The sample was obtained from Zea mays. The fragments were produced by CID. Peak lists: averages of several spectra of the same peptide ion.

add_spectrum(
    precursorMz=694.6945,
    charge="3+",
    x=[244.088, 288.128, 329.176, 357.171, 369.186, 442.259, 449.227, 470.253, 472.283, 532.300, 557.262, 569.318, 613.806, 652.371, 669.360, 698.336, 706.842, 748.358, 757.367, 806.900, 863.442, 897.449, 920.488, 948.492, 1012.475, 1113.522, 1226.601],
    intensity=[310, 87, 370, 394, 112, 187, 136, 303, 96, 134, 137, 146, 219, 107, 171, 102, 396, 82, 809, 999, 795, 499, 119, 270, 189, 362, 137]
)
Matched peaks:
b3+	244.088
TW internal	288.128
a4+	329.176
b4+	357.171
a5+	442.259
y8++	449.227
b5+	470.253
y5+	532.300
y10++	557.262
b6+	569.318
y11++	613.806
y6+	669.360
y12-NH3++	698.336
y12++	706.842
y13-H2O++	748.358
y13++	757.367
y14++	806.900
y15++	863.442
y8+	897.449
y17++	948.492
y9+	1012.475
y10+	1113.522
y11+	1226.601
First choice: N[+0.9840]AGLIVTWITDPMHGNTIK - 0.99
Matched intensity: 94%
Backbone bonds with an ion: 12 of 18